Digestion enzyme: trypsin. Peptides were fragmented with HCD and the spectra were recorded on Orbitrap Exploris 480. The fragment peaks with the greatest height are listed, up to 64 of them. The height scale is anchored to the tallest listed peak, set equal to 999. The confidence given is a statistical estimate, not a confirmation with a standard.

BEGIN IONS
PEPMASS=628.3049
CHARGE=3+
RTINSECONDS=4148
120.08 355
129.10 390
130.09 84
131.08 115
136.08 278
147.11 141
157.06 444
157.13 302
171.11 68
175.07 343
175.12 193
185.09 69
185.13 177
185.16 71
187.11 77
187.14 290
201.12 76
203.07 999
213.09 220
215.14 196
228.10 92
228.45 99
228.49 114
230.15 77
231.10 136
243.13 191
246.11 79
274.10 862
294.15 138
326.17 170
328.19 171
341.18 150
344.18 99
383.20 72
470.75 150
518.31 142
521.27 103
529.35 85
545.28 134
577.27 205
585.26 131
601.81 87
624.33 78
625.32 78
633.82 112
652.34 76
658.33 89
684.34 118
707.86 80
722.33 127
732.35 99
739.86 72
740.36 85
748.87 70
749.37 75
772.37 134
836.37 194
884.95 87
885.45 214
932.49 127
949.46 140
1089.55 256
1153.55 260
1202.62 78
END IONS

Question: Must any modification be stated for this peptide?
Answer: Modified: yes (oxidation on M15).

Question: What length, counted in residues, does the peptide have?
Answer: Length: 16 residues.

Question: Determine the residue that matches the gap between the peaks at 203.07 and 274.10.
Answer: A residue mass of 71.04, that of alanine (A), matches the observed gap of 71.03.

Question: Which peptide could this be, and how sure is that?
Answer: SDALETLGFLNHYQM(ox)K
Estimated probability: 0.99

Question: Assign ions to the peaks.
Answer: 120.08 -> imm F; 129.10 -> y1-H2O; 130.09 -> y1-NH3; 136.08 -> imm Y; 147.11 -> y1; 157.13 -> int. AL-CO; 171.11 -> int. LG; 175.07 -> a2; 185.13 -> int. AL; 187.14 -> int. TL-CO; 203.07 -> b2; 213.09 -> int. ET-H2O; 215.14 -> int. TL; 230.15 -> y2-CH4SO; 231.10 -> int. ET; 243.13 -> int. LE; 246.11 -> a3; 274.10 -> b3; 294.15 -> y2; 326.17 -> int. LET-H2O; 344.18 -> int. LET; 521.27 -> y4-CH4SO; 545.28 -> y9-CH4SO^2+; 577.27 -> y9^2+; 633.82 -> y10^2+; 658.33 -> y5-CH4SO; 684.34 -> y11^2+; 722.33 -> y5; 739.86 -> y12-H2O^2+; 740.36 -> y12-H2O^2+ M+1; 748.87 -> y12^2+; 749.37 -> y12^2+ M+1; 836.37 -> y6; 885.45 -> y7-CH4SO; 949.46 -> y7; 1089.55 -> y9-CH4SO; 1153.55 -> y9

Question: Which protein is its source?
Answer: Heterogeneous nuclear ribonucleoprotein L (HNRNPL, P14866), residues 553 to 568.

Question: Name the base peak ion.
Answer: What appears at m/z 203.07 is b2, namely the first 2 residues (SD), charge 1+.